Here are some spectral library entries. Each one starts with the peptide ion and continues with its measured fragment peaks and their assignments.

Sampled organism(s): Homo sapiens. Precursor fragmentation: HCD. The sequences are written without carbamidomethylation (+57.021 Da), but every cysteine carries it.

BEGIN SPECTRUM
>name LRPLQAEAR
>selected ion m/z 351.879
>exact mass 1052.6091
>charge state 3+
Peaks
115.087:7
155.083:5
158.093:10 "y1-NH3"
173.093:5 "int(AE-CO)"
175.120:23 "y1"
183.078:4 "int(AE-H2O)"
183.150:21 "int(PL-CO)"
201.088:5 "int(AE)"
211.145:11 "int(PL)"
226.672:100
228.172:5
229.131:13 "y2-NH3"
246.158:74 "y2"
249.184:9
253.167:56 "b2-NH3"
270.194:29 "b2"
278.648:8 "y5-H2O++"
282.158:6
284.011:4
295.013:6
304.700:12 "b5++"
305.992:9
334.912:5
339.205:5 "int(PLQ)"
339.252:8 "a3"
357.190:9 "y3-H2O"
367.247:8 "b3"
375.201:39 "y3"
446.238:92 "y4"
452.336:27 "a4"
462.259:17 "y8-NH3++"
470.773:6 "y8++"
480.332:57 "b4"
495.308:5 "int(RPLQ)"
497.359:32
557.272:47 "y5-NH3"
574.299:11 "y5"
580.397:5 "a5"
608.392:16 "b5"
652.343:4
END SPECTRUM
Reliability: 99%

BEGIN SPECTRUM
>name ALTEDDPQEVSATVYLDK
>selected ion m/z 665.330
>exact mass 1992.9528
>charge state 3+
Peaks
129.103:29 "y1-H2O"
136.077:43 "immonium Y"
143.119:29
147.113:24 "y1"
157.134:73 "a2"
175.120:22
183.114:20
183.150:20
185.129:31 "b2"
203.104:23 "int(TE-CO)"
223.109:48
226.119:74 "int(PQ)"
231.099:37 "int(TE)"
241.083:20
242.115:20
251.103:32
262.142:51 "y2"
285.194:19
308.126:49
341.185:21
355.163:60 "int(PQE)"
375.227:42 "y3"
407.272:27
461.154:21 "int(TEDD)"
538.291:71 "y4"
592.353:28
609.375:100
627.265:41 "b6-H2O"
637.360:24 "y5"
645.276:21 "b6"
680.415:40
738.409:44 "y6"
802.413:20
809.449:47 "y7"
870.388:22 "b8"
878.454:30
896.478:80 "y8"
908.475:38
995.544:19 "y9"
999.429:25 "b9"
END SPECTRUM
Reliability: 99%

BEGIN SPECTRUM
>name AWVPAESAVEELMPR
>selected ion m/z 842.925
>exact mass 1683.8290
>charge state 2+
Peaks
130.066:7
132.082:12
141.103:16 "int(PA-CO)"
159.092:6 "immonium W"
169.077:6
169.098:23 "int(PA)"
170.061:5
175.120:8 "y1"
187.088:47
213.104:7
230.130:25 "a2"
238.120:4
240.136:6
255.147:7 "y2-NH3"
258.125:100 "b2"
270.111:3
272.173:23 "y2"
298.141:22 "int(PAE)"
309.157:4
312.173:2
357.194:4 "b3"
367.164:2
385.174:5 "int(PAES)"
403.214:16 "y3"
410.207:2
438.202:6
456.213:5 "int(PAESA)"
516.299:16 "y4"
537.269:3
555.279:5 "int(PAESAV)"
645.344:18 "y5"
756.382:3 "y6-H2O"
774.385:25 "y6"
873.451:25 "y7"
944.492:15 "y8"
1031.522:26 "y9"
1142.561:4 "y10-H2O"
1160.571:17 "y10"
1231.608:10 "y11"
1328.656:32 "y12"
END SPECTRUM
Reliability: 98%

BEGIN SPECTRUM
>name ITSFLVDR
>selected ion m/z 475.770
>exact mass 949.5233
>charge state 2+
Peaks
120.082:4 "immonium F"
136.077:3
142.124:14
152.108:4
169.135:4
175.120:21 "y1"
187.146:34 "a2"
189.088:2 "int(TS)"
197.130:11 "b2-H2O"
207.114:7 "int(SF-CO)"
215.141:17 "b2"
235.109:5 "int(SF)"
249.162:3
266.152:2
273.121:3 "y2-NH3"
284.163:6 "b3-H2O"
290.148:4 "y2"
318.147:3 "int(TSF-H2O)"
336.158:2 "int(TSF)"
348.195:5 "int(SFL)"
359.700:2 "y6-H2O++"
372.191:3 "y3-NH3"
375.208:2
389.217:17 "y3"
401.219:6
427.282:4
449.244:3 "b4"
502.302:27 "y4"
527.359:4
643.419:4
649.372:21 "y5"
674.359:3
718.394:3 "y6-H2O"
736.404:100 "y6"
756.503:2
793.428:2
801.429:5
819.439:4 "y7-H2O"
837.452:52 "y7"
847.436:5
END SPECTRUM
Reliability: 99%

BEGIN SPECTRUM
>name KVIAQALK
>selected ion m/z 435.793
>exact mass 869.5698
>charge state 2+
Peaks
129.102:100 "y1-H2O"
130.086:12 "y1-NH3"
136.076:25
147.113:20 "y1"
157.084:8
173.092:5
183.149:19
197.165:4
200.103:5 "int(AQ)"
201.087:3
210.160:5 "b2-H2O"
210.950:9
211.145:8 "b2-NH3"
212.948:4
228.171:8 "b2"
233.129:5
235.144:6
249.159:4
260.197:6 "y2"
261.123:4
271.140:9 "int(AQA)"
313.187:9 "int(IAQ)"
331.235:10 "y3"
341.255:4 "b3"
356.231:2
384.224:20 "int(IAQA)"
427.279:19 "p-NH3++"
442.267:4 "y4-NH3"
459.293:6 "y4"
469.314:4
483.292:6
497.309:5
530.331:29 "y5"
540.353:3 "b5"
594.362:6 "b6-NH3"
611.390:6 "b6"
638.327:4
643.414:86 "y6"
724.471:4 "b7"
742.483:48 "y7"
END SPECTRUM
Reliability: 99%

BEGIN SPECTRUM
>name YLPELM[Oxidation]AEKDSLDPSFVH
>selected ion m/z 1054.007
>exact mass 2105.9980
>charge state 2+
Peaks
110.072:21 "immonium H"
136.075:14 "immonium Y"
156.077:68 "y1"
227.102:16 "int(PE)"
249.159:21 "a2"
255.145:27 "y2"
332.160:11 "int(PSF)"
340.185:15 "int(LPE)"
357.643:4
403.232:6
431.229:15 "int(PSFV)"
487.224:4 "int(PELM[Oxidation])"
503.246:4 "b4"
586.298:100 "y5"
594.338:4
621.376:5
696.835:5
815.400:4
838.388:4
883.936:21 "y16-CH4SO++"
884.430:26 "y16-CH4SO++ iso1"
884.919:4
901.438:4 "y8"
915.934:38 "y16++"
1016.468:6 "y9"
1022.005:17 "p-CH4SO++"
1035.486:12
1044.994:5 "p-H2O++"
1045.509:4
1051.496:5
1144.563:4 "y10"
1181.578:7
1219.593:43
1245.570:26
1273.610:5 "y11"
1344.654:6 "y12"
1457.723:12 "b13-CH4SO"
1491.676:5 "y13"
1521.725:26 "b13"
1672.258:4
END SPECTRUM
Reliability: 99%